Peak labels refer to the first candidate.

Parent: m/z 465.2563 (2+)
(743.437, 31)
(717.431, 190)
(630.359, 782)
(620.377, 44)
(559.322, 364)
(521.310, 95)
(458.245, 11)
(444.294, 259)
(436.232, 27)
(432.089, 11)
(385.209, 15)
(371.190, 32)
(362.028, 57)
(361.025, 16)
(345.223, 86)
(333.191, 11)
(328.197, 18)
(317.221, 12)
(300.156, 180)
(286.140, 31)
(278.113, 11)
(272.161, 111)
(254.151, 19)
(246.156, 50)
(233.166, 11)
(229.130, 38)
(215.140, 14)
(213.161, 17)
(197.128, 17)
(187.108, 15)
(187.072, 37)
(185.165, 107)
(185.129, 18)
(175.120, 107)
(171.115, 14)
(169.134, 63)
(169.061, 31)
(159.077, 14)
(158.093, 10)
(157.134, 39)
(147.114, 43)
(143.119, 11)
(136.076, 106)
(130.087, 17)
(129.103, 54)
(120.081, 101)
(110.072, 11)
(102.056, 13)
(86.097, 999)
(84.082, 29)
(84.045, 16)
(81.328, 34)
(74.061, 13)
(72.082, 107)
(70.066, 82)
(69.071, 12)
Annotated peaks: 72.082 immonium V | 86.097 immonium L/I | 143.119 int. VA-CO | 157.134 int. AI-CO | 158.093 y1-NH3 | 159.077 a2 | 169.061 b2-H2O | 171.115 int. VA | 175.120 y1 | 185.129 int. AI | 187.072 b2 | 229.130 y2-NH3 | 246.156 y2 | 272.161 a3 | 286.140 int. ADV | 300.156 b3 | 328.197 y3-NH3 | 345.223 y3 | 371.190 b4 | 385.209 int. ADVV | 444.294 y4 | 559.322 y5 | 630.359 y6 | 743.437 y7
Putative IDs:
- [+27.9949]-SAIADVVAR [probable, 85%]
- something unlisted [outside chance, 15%]
Mods: formylation on the N-terminus
Theoretical neutral mass: 928.4978 Da
Error: +0.3 ppm
Share of listed intensity explained: 73%
Bond coverage: 7 of 8
Source protein: 60S ribosomal protein L31 (SMACR_01613, A0A8S9A328)
Residues: 13-21
Order not fixed by the main ion series: S1-A2

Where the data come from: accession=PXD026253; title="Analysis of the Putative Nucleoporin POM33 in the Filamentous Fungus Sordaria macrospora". Origin (species): Sordaria macrospora. Sample details: material: mycelium; medium: biomalt maize medium (BMM), liquid; time: 3 days growth; extract: anti-TagRFP-T pulldown, in-gel tryptic digest. The digestion used trypsin. Acquisition was done on Q Exactive HF. The software merged each recognised isotope cluster into one peak at charge 1.